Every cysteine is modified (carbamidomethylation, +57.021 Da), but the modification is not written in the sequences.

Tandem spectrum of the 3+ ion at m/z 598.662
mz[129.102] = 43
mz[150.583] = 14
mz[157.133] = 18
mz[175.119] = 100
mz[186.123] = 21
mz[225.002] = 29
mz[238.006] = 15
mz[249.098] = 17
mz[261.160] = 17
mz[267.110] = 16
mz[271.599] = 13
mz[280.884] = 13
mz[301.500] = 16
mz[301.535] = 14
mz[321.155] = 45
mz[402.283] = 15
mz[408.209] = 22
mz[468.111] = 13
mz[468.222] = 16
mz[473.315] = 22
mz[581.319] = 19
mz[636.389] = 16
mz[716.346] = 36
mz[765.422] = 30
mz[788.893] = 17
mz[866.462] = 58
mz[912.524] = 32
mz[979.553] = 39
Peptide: IAQHEHVLTEYAVKR - 99%
Molecular formula: C80H128N24O23
Share of listed intensity explained: 53%
Bonds covered: 8 of 14
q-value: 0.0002
Precursor neutral mass: 1792.964 Da
Peak assignments:
157.133: a2
175.119: y1
249.098: internal-HE-H2O
267.110: internal-HE
402.283: y3
408.209: b7++
473.315: y4
636.389: y5
716.346: b6
765.422: y6
866.462: y7
979.553: y8

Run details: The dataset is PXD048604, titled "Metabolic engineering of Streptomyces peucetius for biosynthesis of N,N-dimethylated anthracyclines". Organism: Streptomyces peucetius subsp. caesius. Enzyme used for proteolysis: trypsin. How were the spectra acquired? On Q Exactive HF, using HCD.